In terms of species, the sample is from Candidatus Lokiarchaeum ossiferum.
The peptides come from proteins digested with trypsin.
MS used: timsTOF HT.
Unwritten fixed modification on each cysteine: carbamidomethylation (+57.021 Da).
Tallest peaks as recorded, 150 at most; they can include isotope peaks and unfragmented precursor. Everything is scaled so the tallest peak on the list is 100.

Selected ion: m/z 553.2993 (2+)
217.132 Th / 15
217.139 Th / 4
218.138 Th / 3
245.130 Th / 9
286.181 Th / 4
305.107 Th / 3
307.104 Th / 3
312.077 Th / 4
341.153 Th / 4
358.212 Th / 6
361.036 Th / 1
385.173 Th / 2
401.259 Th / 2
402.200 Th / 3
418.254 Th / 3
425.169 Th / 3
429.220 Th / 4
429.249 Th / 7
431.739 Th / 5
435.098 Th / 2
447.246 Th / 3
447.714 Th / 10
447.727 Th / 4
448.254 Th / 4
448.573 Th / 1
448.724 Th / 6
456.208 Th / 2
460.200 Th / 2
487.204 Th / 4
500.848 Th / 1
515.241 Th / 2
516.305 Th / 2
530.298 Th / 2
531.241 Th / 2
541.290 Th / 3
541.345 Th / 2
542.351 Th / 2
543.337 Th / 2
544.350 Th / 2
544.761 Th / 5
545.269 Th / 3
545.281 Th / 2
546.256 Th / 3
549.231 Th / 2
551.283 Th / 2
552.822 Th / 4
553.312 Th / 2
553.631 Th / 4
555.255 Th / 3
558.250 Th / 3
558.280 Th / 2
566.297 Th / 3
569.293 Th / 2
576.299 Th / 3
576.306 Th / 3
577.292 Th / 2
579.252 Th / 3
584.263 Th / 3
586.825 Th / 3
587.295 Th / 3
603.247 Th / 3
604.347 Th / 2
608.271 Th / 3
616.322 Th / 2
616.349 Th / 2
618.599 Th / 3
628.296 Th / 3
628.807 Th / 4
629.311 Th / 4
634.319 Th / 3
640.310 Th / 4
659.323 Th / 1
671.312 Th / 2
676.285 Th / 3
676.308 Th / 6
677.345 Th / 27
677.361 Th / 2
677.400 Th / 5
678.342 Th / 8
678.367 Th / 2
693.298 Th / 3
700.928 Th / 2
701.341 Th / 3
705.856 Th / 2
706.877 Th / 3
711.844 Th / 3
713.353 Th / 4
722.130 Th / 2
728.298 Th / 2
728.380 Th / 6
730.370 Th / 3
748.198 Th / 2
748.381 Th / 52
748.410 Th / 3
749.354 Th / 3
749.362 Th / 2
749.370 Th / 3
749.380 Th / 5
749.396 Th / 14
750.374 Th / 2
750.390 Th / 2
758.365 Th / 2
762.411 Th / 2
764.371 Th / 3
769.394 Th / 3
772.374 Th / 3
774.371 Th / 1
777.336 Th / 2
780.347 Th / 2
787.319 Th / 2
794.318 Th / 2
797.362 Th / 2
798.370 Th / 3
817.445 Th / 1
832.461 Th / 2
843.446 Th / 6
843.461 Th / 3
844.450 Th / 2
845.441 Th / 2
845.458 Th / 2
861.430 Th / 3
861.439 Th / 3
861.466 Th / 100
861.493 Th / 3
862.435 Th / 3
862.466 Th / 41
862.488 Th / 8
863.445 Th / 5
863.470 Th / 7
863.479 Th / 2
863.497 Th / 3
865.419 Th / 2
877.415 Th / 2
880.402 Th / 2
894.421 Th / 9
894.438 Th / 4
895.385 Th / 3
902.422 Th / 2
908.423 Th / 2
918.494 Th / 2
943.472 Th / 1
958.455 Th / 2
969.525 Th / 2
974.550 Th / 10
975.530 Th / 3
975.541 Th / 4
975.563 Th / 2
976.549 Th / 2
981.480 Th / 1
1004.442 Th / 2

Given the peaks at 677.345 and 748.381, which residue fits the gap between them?
The step is 71.036; alanine (A) has residue mass 71.037 and matches it.

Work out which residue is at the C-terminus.
Lysine (K)

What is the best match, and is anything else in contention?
{"MIIATEQTAK": "99%"}

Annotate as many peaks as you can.
y5	576.30
y6	677.35
y7	748.38
y8	861.47
y9	974.55
b2	245.13
b3	358.21
b4	429.25
b5	530.30
y5-H2O	558.28
y7-H2O	730.37
y8-H2O	843.46
b7-H2O	769.39
a2	217.14
a4	401.26
int(TEQT)	460.20
y6 13C	678.34
y8 13C	862.47
y8 13C2	863.47